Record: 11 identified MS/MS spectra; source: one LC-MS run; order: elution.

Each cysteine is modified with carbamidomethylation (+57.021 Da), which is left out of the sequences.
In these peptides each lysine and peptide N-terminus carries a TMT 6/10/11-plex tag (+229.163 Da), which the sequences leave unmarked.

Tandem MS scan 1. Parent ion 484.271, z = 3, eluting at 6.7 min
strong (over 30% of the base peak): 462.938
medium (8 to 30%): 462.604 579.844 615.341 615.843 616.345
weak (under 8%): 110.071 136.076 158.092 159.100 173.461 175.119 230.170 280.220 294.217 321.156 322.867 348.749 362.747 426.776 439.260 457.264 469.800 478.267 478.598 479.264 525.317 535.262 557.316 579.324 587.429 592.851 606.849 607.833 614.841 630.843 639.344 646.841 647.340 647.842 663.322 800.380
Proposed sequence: KHQNM[Oxidation]YR - probable
Bonds covered: 5 of 6
Peak annotations:
immonium H 110.071
immonium Y 136.076
y1-NH3+ 158.092
y1+ 175.119
intact tag 230.170
b1++ 294.217
y2-NH3+ 321.156
b2++ 362.747
b3++ 426.776
precursor-CH4SO+++ 462.938
precursor-H2O+++ 478.267
precursor-NH3+++ 478.598
y4-CH4SO+ 535.262
b5++ 557.316
b1+ 587.429
y5-CH4SO+ 663.322
y6-CH4SO+ 800.380

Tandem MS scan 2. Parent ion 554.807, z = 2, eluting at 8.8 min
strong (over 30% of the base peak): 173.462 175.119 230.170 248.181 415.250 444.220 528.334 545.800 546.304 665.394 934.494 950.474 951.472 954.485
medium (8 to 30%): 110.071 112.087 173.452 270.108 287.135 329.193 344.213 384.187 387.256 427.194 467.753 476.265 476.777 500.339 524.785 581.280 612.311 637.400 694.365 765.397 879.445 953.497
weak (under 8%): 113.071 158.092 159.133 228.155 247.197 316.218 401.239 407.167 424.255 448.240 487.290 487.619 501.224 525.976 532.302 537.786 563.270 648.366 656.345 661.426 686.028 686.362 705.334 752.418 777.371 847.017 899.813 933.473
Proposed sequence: NAIHPGDR - secure
Bonds covered: 5 of 7
Peak annotations:
immonium H 110.071
immonium R-NH3 112.087
y1-NH3+ 158.092
y1+ 175.119
intact tag 230.170
internal-PGD 270.108
a1+ 316.218
b1+ 344.213
a2+ 387.256
internal-HPGD 407.167
b2+ 415.250
y4-NH3+ 427.194
y4+ 444.220
b7++ 467.753
a3+ 500.339
b3+ 528.334
precursor-H2O++ 545.800
y5-H2O+ 563.270
y5+ 581.280
a4+ 637.400
b4-NH3+ 648.366
b4+ 665.394
y6+ 694.365
y7+ 765.397
b7+ 934.494

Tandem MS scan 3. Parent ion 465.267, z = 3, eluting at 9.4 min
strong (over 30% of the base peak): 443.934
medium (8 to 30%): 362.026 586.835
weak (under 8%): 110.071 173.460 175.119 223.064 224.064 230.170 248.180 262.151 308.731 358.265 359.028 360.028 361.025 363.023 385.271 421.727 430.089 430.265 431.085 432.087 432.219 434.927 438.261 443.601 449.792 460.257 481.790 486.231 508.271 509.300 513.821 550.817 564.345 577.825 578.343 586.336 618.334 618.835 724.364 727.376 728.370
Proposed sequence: M[Oxidation]KVEQER - probable
Bonds covered: 3 of 6
Peak annotations:
y1+ 175.119
intact tag 230.170
y3+ 432.219
precursor-CH4SO+++ 443.934
b4++ 481.790
y6++ 509.300

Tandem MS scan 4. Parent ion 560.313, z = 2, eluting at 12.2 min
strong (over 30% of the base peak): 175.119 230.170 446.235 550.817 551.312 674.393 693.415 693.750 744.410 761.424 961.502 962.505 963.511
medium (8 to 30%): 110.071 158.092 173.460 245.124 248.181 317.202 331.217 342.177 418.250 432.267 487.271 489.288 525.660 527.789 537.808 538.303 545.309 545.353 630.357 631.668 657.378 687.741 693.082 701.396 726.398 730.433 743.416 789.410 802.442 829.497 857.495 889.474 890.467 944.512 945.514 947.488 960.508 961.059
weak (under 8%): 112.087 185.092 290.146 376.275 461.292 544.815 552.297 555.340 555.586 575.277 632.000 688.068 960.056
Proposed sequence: TTIESPSR - secure
Bonds covered: 6 of 7
Peak annotations:
immonium R-NH3 112.087
y1-NH3+ 158.092
y1+ 175.119
intact tag 230.170
y2-NH3+ 245.124
b1+ 331.217
y3-NH3+ 342.177
b2+ 432.267
y4+ 446.235
b3+ 545.353
precursor-H2O++ 551.312
y5+ 575.277
b4+ 674.393
b5-H2O+ 743.416
b5+ 761.424
y7+ 789.410
b7+ 945.514

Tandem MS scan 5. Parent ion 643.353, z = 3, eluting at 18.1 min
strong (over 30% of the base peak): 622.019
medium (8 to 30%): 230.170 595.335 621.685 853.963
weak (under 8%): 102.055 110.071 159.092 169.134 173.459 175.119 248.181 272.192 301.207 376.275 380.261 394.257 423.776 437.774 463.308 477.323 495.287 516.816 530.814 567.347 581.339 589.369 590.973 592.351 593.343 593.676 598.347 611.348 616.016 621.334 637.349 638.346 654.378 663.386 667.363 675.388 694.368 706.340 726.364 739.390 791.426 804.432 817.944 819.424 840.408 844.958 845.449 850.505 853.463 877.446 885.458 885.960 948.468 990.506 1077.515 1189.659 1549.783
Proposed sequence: AKESWEM[Oxidation]DTK - probable
Bonds covered: 8 of 9
Peak annotations:
immonium E 102.055
immonium W 159.092
intact tag 230.170
b1+ 301.207
y1+ 376.275
b3++ 394.257
b4++ 437.774
y2+ 477.323
b5++ 530.814
y3+ 592.351
b6++ 595.335
precursor-CH4SO+++ 622.019
precursor-H2O+++ 637.349
y4-CH4SO+ 675.388
b8++ 726.364
y4+ 739.390
y5-CH4SO+ 804.432
y6-CH4SO+ 990.506
b6+ 1189.659

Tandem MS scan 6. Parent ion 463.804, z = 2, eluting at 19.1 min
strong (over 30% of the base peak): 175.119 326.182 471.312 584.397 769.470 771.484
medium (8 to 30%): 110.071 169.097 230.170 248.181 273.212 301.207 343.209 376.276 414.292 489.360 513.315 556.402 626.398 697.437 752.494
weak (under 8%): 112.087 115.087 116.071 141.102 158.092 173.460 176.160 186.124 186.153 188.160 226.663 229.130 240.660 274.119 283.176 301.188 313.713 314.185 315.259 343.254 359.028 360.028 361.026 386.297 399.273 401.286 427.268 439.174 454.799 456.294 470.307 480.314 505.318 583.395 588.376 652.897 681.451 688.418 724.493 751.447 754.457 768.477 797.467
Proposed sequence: ALGIPAR - secure
Bonds covered: 6 of 6
Peak annotations:
immonium R-NH3 112.087
internal-PA-CO 141.102
y1-NH3+ 158.092
internal-PA 169.097
y1+ 175.119
y2-NH3+ 229.130
intact tag 230.170
a1+ 273.212
b1+ 301.207
y3-NH3+ 326.182
y3+ 343.209
a2+ 386.297
b2+ 414.292
precursor-H2O++ 454.799
y4+ 456.294
b3+ 471.312
y5+ 513.315
a4+ 556.402
b4+ 584.397
y6+ 626.398
b5+ 681.451
a6+ 724.493
b6+ 752.494

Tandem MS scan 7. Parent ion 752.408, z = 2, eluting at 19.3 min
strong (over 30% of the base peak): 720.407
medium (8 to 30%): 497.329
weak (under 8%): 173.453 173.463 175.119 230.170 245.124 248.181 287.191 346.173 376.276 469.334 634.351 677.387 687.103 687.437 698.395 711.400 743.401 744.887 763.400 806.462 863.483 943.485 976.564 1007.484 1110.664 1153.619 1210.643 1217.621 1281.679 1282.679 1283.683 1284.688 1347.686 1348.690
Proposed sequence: GPIPM[Oxidation]EGLTTSR - probable
Bonds covered: 5 of 11
Peak annotations:
y1+ 175.119
intact tag 230.170
y2-NH3+ 245.124
b1+ 287.191
y3-NH3+ 346.173
a3+ 469.334
b3+ 497.329
y6+ 634.351
precursor-CH4SO++ 720.407
precursor-H2O++ 743.401
y7+ 763.400
b6-CH4SO+ 806.462
b7-CH4SO+ 863.483
y9-CH4SO+ 943.485
b8-CH4SO+ 976.564
y9+ 1007.484
y11-CH4SO+ 1153.619
y11+ 1217.621

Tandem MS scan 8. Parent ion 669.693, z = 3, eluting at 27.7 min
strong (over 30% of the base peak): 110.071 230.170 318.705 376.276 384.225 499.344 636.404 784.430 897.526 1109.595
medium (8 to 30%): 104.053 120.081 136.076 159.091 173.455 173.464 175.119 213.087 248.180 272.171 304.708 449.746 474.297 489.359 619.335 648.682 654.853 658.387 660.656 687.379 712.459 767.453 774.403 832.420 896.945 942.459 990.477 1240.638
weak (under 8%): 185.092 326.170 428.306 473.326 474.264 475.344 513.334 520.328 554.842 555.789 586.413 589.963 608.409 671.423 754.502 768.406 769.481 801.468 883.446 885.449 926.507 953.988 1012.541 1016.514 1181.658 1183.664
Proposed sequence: VVAHMMPDLPNVGLER - secure
Bonds covered: 11 of 15
Peak annotations:
immonium M 104.053
immonium H 110.071
y1+ 175.119
internal-PD-CO 185.092
internal-PD 213.087
intact tag 230.170
b4++ 318.705
internal-PDL 326.170
b5++ 384.225
b2+ 428.306
b6++ 449.746
y4+ 474.264
b3+ 499.344
b8++ 555.789
a4+ 608.409
b4+ 636.404
y6+ 687.379
y7+ 784.430
y9+ 1012.541
y10+ 1109.595
y11+ 1240.638

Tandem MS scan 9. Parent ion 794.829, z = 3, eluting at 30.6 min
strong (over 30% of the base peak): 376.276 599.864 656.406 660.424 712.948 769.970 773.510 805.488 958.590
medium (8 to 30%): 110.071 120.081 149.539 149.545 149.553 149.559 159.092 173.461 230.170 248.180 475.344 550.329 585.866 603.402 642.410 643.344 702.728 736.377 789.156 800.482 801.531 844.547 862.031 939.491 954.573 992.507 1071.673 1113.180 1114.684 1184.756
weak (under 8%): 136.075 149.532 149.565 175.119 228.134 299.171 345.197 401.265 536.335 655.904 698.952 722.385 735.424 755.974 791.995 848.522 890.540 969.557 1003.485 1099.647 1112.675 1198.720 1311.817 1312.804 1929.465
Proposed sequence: DVKPSNVLINALGQVK - secure
Bonds covered: 12 of 15
Peak annotations:
internal-IN 228.134
intact tag 230.170
internal-INA 299.171
b1+ 345.197
y1+ 376.276
b3++ 401.265
y2+ 475.344
y8++ 536.335
b6++ 550.329
b7++ 599.864
y3+ 603.402
y10++ 642.410
b8++ 656.406
y4+ 660.424
b9++ 712.948
b10++ 769.970
y5+ 773.510
precursor-NH3+++ 789.156
b3+ 801.531
b11++ 805.488
y6+ 844.547
b12++ 862.031
b13++ 890.540
b14++ 954.573
y7+ 958.590
y8+ 1071.673
b6+ 1099.647
y9+ 1184.756
b7+ 1198.720

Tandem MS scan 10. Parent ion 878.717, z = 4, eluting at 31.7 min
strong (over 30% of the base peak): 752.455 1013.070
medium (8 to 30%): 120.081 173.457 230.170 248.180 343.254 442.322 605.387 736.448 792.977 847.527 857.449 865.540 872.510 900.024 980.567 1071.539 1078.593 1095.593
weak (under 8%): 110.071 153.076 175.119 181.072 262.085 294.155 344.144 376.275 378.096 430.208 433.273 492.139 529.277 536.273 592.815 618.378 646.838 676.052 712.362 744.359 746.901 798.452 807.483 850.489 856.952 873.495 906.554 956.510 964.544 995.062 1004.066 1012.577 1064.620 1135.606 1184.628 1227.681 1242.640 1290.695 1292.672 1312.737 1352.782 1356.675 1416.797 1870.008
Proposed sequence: LVYFIDDM[Oxidation]NMPEVDKYGTVAPHTLIR - secure
Bonds covered: 20 of 25
Peak annotations:
immonium H 110.071
immonium F 120.081
y1+ 175.119
intact tag 230.170
internal-M[Oxidation]N 262.085
b1+ 343.254
internal-IDD 344.144
internal-DDM[Oxidation] 378.096
b2+ 442.322
internal-DDM[Oxidation]N 492.139
b3+ 605.387
y6+ 736.448
b4+ 752.455
y12++ 792.977
internal-PEVDK 798.452
y7+ 807.483
b5-H2O+ 847.527
y13++ 850.489
b5+ 865.540
y14++ 900.024
y8+ 906.554
y15++ 964.544
b6+ 980.567
y16-H2O++ 1004.066
y16++ 1013.070
y10+ 1064.620
y17++ 1078.593
b7+ 1095.593
y18++ 1135.606
y11+ 1227.681
b8+ 1242.640
b9-CH4SO+ 1292.672
b9+ 1356.675

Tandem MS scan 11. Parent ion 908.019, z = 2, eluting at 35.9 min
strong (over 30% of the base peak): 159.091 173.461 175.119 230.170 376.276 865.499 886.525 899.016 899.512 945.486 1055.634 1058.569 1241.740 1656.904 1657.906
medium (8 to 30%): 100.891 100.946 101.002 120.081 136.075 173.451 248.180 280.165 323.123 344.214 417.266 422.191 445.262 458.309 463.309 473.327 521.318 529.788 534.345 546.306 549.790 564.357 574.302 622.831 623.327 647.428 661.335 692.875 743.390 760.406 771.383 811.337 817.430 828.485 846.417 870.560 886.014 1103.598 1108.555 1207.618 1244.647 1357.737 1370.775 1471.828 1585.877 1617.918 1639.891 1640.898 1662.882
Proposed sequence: NTESVGQLWLGLLR - secure
Bonds covered: 11 of 13
Peak annotations:
immonium W 159.091
y1+ 175.119
intact tag 230.170
b1+ 344.214
a2+ 417.266
b2+ 445.262
y4+ 458.309
a3+ 546.306
b3+ 574.302
b4+ 661.335
b5+ 760.406
b6+ 817.430
y7+ 870.560
precursor-H2O++ 899.016
precursor-NH3++ 899.512
b7+ 945.486
y9+ 1055.634
b8+ 1058.569
y11+ 1241.740
b9+ 1244.647
b10+ 1357.737
y12+ 1370.775
y13+ 1471.828

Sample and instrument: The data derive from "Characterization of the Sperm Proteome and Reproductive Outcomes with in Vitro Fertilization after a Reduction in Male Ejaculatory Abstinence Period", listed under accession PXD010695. Organism(s): Homo sapiens. Conditions of this sample: material: sperm from semen; clinical group: normal. Protein digestion was performed with trypsin. Instrument = Orbitrap Fusion; fragmentation = HCD.